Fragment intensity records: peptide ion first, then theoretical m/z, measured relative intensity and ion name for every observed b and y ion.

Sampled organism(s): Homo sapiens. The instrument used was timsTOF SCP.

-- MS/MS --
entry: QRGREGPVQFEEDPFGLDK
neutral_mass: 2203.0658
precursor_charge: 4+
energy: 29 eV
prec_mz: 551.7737
idx	mass	int	ion
1	262.140	0.53	y2
2	338.687	0.57	y6++
3	432.245	1.00	y4
4	440.741	0.75	b8++
5	504.770	0.40	b9++
6	578.305	0.49	b10++
7	579.314	0.12	y5
8	627.332	0.31	b5
9	642.826	0.56	b11++
10	676.366	0.29	y6
11	764.861	0.13	b13++
12	791.393	0.30	y7
13	880.475	0.16	b8
14	920.436	0.27	y8

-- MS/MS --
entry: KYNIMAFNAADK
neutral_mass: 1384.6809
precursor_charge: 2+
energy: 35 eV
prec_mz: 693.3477
idx	mass	int	ion
1	292.166	0.54	b2
2	404.214	0.45	y4
3	406.208	0.62	b3
4	518.257	0.68	y5
5	519.293	0.68	b4
6	650.333	0.50	b5
7	665.325	1.00	y6
8	721.370	0.40	b6
9	736.362	0.51	y7
10	867.403	0.76	y8
11	868.439	0.40	b7
12	980.487	0.12	y9
13	982.482	0.45	b8
14	1053.519	0.45	b9
15	1094.530	0.24	y10
16	1257.593	0.65	y11

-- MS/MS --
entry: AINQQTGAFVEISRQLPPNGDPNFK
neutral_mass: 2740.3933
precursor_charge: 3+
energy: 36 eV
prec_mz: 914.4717
idx	mass	int	ion
1	299.171	0.12	b3
2	427.230	1.00	b4
3	505.277	0.46	y4
4	555.289	0.11	b5
5	656.336	0.41	b6
6	677.325	0.51	y6
7	784.395	0.31	b8
8	791.368	0.37	y7
9	791.920	0.46	y14++
10	822.429	0.64	b15++
11	878.971	0.76	b16++
12	927.497	0.36	b17++
13	979.510	0.35	y17++
14	985.474	0.37	y9
15	1094.063	0.52	y20++
16	1158.093	0.61	y21++
17	1159.574	0.37	b11

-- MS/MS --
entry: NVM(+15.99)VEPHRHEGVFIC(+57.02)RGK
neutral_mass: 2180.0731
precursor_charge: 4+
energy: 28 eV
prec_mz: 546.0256
idx	mass	int	ion
1	361.154	0.61	b3
2	390.713	0.56	y6++
3	520.266	0.70	y4
4	533.279	0.57	y9++
5	601.809	0.66	y10++
6	633.350	0.49	y5
7	679.859	0.61	y11++
8	701.338	0.40	b12++
9	780.419	0.42	y6
10	796.915	0.77	y13++
11	823.377	0.39	b7
12	861.436	1.00	y14++
13	879.487	0.05	y7
14	910.970	0.40	y15++
15	936.508	0.36	y8
16	989.480	0.58	b16++
17	1065.551	0.36	y9